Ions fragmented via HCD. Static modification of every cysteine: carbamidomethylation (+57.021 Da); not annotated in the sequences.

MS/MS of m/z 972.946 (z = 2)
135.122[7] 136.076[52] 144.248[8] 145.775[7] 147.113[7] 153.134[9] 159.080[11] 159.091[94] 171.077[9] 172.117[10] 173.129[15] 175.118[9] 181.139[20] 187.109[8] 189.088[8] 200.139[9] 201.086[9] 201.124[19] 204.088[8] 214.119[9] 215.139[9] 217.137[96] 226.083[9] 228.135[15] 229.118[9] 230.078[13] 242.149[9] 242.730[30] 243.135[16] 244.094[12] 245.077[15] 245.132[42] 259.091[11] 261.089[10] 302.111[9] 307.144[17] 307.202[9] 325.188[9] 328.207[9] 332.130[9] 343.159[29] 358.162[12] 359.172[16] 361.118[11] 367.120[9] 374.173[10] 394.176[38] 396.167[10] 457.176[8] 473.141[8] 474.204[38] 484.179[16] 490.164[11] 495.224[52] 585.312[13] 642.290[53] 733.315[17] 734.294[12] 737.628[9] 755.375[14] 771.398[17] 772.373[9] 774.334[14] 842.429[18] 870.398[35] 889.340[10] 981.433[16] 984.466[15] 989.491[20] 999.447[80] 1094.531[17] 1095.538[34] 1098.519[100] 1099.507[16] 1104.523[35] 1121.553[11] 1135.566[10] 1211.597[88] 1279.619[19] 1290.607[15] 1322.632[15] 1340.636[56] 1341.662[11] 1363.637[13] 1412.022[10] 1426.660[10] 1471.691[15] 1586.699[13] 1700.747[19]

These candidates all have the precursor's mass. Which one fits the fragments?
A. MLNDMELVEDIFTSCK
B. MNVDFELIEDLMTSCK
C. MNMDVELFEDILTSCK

(A)

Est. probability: 0.99
Ion assignments:
1098.52: y9
217.14: a2
1211.60: y10
999.45: y8
1340.64: y11
642.29: y5
495.22: y4
245.13: b2
474.20: b4
394.18: y3
870.40: y7
343.16: internal-LND
1700.75: y14
201.12: internal-VE-CO
307.14: y2
359.17: b3
243.14: internal-EL
981.43: y8-H2O
245.08: internal-ED
1471.69: y12
1322.63: y11-H2O
228.14: internal-LN
755.38: y6
230.08: internal-ND
1586.70: y13
734.29: b6
358.16: internal-EDI
361.12: internal-NDM
261.09: internal-ME
374.17: internal-MEL
171.08: internal-TS-H2O
215.14: internal-EL-CO
200.14: internal-LN-CO
229.12: internal-VE
457.18: b4-NH3
189.09: internal-TS
147.11: y1